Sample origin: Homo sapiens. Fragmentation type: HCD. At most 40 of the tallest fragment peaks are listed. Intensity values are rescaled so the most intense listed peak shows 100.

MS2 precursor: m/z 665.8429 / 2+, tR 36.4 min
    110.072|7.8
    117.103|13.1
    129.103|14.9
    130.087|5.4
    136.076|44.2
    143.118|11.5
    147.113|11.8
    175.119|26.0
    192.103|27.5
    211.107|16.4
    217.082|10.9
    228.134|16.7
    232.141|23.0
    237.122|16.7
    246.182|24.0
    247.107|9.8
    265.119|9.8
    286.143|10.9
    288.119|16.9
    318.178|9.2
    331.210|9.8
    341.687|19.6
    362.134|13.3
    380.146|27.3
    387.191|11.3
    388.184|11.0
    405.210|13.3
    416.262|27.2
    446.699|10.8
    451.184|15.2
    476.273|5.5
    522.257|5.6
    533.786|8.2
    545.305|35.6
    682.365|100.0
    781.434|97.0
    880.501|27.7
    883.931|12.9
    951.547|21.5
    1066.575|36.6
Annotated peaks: 682.365 = y5; 781.434 = y6; 136.076 = imm(Y); 1066.575 = y9; 545.305 = y4; 880.501 = y7; 380.146 = b3; 416.262 = y3; 175.119 = y1; 951.547 = y8; 341.687 = y5^2; 288.119 = int. TDA; 237.122 = a2; 451.184 = b4; 362.134 = b3-18; 387.191 = int. TDAV; 217.082 = int. TD; 286.143 = int. DAV; 247.107 = b2-18; 265.119 = b2; 533.786 = y9^2; 110.072 = imm(H); 476.273 = y8^2
Putative peptide: YTDAVVHEIQR (99%)
Molecular formula: C58H91N17O19; Calculated monoisotopic mass: 1329.6677 Da; Intensity explained: 72%; Bonds covered: 8 of 10; Neutral mass: 1329.671 Da; Residues the ladder does not order: Y1-T2, I9-Q10